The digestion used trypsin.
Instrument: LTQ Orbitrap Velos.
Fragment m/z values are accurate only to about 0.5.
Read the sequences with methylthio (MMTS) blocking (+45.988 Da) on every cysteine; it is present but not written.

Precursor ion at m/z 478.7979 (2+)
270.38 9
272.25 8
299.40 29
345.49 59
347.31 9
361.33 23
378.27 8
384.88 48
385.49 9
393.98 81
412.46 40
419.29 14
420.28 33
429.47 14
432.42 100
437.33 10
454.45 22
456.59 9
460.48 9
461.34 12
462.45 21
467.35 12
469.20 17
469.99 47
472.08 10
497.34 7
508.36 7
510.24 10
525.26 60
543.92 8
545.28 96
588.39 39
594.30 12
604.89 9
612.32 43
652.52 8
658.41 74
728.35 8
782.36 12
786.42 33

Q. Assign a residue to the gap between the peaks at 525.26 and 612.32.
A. That is a gap of 87.06, so it matches serine (S) (residue mass 87.03).

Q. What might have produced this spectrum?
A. VAQILSGLR
Confidence: 99%
Other candidates: n/a

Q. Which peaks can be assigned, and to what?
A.
mz,ion
432.42,y_4
545.28,y_5
393.98,y_7(2+)
658.41,y_6
525.26,b_5
469.99,prec-H2O(2+)
612.32,b_6
786.42,y_7
429.47,y_8(2+)
782.36,b_8
594.30,b_6-H2O
652.52,b_7-NH3
497.34,a_5
508.36,b_5-NH3

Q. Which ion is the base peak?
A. The peak at m/z 432.42 is assigned to y_4, which represents the last 4 residues (SGLR), charge 1+.

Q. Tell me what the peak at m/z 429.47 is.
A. At m/z 429.47 the ion is y_8(2+), which denotes the last 8 residues (AQILSGLR), charge 2+.